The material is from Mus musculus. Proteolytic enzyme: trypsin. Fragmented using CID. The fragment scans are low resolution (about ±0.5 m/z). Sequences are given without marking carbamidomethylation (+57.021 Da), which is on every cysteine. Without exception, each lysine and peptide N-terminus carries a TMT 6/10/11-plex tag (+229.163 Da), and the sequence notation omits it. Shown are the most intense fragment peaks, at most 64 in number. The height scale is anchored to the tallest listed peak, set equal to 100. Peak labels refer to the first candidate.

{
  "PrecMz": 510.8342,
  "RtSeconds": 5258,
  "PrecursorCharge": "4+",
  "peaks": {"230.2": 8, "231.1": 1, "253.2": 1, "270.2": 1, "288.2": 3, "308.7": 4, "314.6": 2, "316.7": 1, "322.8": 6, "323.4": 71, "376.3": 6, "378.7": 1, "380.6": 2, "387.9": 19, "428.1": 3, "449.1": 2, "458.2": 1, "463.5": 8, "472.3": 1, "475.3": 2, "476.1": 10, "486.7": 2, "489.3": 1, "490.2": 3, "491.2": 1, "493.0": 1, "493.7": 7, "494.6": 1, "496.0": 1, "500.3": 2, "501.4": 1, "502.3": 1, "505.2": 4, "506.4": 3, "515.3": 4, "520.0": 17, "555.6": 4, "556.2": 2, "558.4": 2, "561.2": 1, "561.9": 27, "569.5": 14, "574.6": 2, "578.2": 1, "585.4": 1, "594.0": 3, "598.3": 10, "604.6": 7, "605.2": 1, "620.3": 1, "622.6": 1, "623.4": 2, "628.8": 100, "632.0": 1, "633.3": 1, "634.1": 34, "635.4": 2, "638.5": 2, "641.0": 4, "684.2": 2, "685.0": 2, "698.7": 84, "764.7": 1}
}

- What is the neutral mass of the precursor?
  From (m/z − 1.00728) × 4 we get 2039.308 Da.

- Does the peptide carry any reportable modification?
  No.

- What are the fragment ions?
  376.3 (y1), 387.9 (y4^2+), 463.5 (b5^2+), 520.0 (b6^2+), 569.5 (b7^2+), 594.0 (y8^2+), 634.1 (b8^2+), 698.7 (b9^2+)

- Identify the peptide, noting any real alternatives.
  GKPLALVEEIRK
Posterior probability: 99%

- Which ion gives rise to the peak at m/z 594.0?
  m/z 594.0: y8^2+, the last 8 residues (ALVEEIRK), charge 2+.